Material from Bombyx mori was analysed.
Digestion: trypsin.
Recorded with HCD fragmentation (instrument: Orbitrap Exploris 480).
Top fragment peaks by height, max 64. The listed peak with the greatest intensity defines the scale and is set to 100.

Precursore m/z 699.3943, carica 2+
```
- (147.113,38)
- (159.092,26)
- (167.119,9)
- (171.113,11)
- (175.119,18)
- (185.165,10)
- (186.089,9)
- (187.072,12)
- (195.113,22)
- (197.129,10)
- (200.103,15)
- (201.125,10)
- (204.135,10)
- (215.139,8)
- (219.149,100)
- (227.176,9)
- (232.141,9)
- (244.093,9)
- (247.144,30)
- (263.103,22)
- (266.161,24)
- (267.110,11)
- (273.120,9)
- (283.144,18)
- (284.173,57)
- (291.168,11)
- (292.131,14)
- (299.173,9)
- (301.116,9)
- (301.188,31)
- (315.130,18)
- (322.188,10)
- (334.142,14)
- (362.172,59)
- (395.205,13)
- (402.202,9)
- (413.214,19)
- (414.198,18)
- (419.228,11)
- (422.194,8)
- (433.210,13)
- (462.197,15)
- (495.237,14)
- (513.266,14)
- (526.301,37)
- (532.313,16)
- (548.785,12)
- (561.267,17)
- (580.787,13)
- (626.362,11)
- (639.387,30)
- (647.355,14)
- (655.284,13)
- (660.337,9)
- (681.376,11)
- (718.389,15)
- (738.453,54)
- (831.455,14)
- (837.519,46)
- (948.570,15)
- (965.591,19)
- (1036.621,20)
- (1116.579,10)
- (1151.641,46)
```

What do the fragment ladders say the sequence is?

Precursor m/z = 699.3943, charge = 2+, neutral mass = 1396.774 Da.

For the y series, read from the C-terminus and start from water plus a proton (19.018):
y1 147.113: +128.095 = K
y2 284.173: +137.060 = H
y3 413.214: +129.041 = E
y4 526.301: +113.087 = L/I
y5 639.387: +113.086 = L/I
y6 738.453: +99.066 = V
y7 837.519: +99.066 = V
y8 965.591: +128.072 = Q
y9 1036.621: +71.030 = A
y10 1151.641: +115.020 = D
MH+ minus the last y ion: 246.14 = possibly F + V (order not shown)

b series read N-terminus first; origin at a proton (1.007):
b2 247.144: +246.137 = possibly F + V (order not shown)
b3 362.172: +115.028 = D
b4 433.210: +71.038 = A
b5 561.267: +128.057 = Q
b6 660.337: +99.070 = V

These steps get as far as [gap 246.137]DAQVVLLEHK, leaving the gaps open. L stands for leucine or isoleucine, which have the same mass.

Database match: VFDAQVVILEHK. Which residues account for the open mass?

Gap 246.137 -> VF (246.137)
Its calculated mass is 1396.771 Da, and the precursor gives 1396.774.

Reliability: 99%
Labelled peaks: 147.11 y1 | 187.07 DA internal | 200.10 AQ internal | 219.15 a2 | 227.18 IL internal | 247.14 b2 | 263.10 FD internal | 266.16 y2-H2O | 267.11 EH internal | 284.17 y2 | 299.17 AQV internal | 315.13 DAQ internal | 334.14 FDA internal | 362.17 b3 | 395.21 y3-H2O | 413.21 y3 | 414.20 DAQV internal | 433.21 b4 | 462.20 FDAQ internal | 526.30 y4 | 561.27 b5 | 639.39 y5 | 660.34 b6 | 738.45 y6 | 837.52 y7 | 965.59 y8 | 1036.62 y9 | 1151.64 y10